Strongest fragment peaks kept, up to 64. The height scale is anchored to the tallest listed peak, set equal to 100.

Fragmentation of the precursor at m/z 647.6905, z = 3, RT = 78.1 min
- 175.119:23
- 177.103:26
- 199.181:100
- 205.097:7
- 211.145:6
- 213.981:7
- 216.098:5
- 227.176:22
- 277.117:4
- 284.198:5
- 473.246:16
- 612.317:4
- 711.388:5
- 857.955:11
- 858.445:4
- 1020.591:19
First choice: LIGFETNEPLVVRPNSR (90%)
Modifications: none
Calculated monoisotopic mass: 1940.0480 Da
Intensity explained: 96%
Measured neutral mass: 1940.050 Da
Order not fixed by the main ion series: F4-R13, P14-S16
What each peak is:
* 199.18 = a2+
* 177.10 = internal GF-CO
* 175.12 = y1+
* 227.18 = b2+
* 1020.59 = y9-NH3+
* 473.25 = y4+
* 857.96 = y15++
* 205.10 = internal GF
* 211.15 = internal PL
* 284.20 = b3+
* 711.39 = y6-NH3+
* 216.10 = internal TN
* 612.32 = y5-NH3+
* 277.12 = internal FE

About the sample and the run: Sample origin: Microbacterium sp. LEw-1055. The sample: strain: Viu22. The peptides come from proteins digested with trypsin. Instrument for these spectra: Q Exactive HF.